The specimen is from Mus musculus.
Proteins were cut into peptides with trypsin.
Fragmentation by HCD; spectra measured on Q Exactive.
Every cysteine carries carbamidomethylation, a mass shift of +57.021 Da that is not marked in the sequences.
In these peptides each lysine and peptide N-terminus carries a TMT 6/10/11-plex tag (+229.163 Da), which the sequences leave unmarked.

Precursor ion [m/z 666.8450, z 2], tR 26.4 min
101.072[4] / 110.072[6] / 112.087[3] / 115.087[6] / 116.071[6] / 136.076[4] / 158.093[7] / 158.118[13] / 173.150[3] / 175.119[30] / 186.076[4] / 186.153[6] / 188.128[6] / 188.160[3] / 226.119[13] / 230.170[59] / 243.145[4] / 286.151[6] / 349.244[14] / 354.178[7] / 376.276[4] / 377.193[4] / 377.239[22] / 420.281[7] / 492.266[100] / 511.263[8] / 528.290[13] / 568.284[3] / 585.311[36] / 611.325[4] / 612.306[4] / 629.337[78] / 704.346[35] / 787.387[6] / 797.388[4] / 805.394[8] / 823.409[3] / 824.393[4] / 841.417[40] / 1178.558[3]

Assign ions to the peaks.
175.119 -> y1+ +R, 528.290 -> y4+ +PQQ, 629.337 -> y5+ +T, 841.417 -> y7+ +PD, 377.239 -> b1+ +F, 492.266 -> b2+ +D, 704.346 -> b4+ +PD, 805.394 -> b5+ +T, 158.093 -> y1-NH3+, 286.151 -> y2-NH3+, 511.263 -> y4-NH3+, 611.325 -> y5-H2O+, 612.306 -> y5-NH3+, 823.409 -> y7-H2O+, 824.393 -> y7-NH3+, 787.387 -> b5-H2O+, 349.244 -> a1+, 226.119 -> int(PQ), 354.178 -> int(PQQ), 101.072 -> immonium Q, 112.087 -> immonium R-NH3, 230.170 -> whole tag

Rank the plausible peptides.
FDPDTPQQR
Conf.: 99%
Runners-up: none close

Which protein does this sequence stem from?
Cytochrome P450, family 4, subfamily f, polypeptide 39 (Cyp4f39, Q8BGU0), residues 453 to 461.